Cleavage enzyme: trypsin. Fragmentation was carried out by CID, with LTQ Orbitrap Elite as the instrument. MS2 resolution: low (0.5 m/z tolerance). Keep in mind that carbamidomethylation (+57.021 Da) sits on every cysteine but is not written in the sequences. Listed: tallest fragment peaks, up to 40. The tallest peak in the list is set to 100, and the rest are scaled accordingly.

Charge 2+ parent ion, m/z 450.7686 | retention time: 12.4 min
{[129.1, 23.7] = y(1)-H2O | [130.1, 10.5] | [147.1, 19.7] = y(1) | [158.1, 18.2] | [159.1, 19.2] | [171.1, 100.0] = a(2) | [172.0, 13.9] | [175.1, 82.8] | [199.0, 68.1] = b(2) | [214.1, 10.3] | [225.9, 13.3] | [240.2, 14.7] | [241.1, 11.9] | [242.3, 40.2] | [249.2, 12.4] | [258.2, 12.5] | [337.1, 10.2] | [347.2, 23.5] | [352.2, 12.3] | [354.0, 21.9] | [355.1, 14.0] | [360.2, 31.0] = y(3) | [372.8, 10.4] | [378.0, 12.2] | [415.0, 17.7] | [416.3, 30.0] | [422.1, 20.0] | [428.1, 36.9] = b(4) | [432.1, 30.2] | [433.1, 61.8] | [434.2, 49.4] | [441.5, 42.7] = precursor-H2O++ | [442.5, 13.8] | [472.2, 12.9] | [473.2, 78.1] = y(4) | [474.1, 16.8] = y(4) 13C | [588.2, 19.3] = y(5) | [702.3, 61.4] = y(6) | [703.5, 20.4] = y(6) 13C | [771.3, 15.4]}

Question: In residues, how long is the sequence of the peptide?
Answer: Its length is 8 residues.

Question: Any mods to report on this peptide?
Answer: No, none.

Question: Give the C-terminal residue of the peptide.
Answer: K (lysine).

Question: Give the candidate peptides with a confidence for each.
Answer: VVNDLGRK
Match probability: 99%
Could also be: none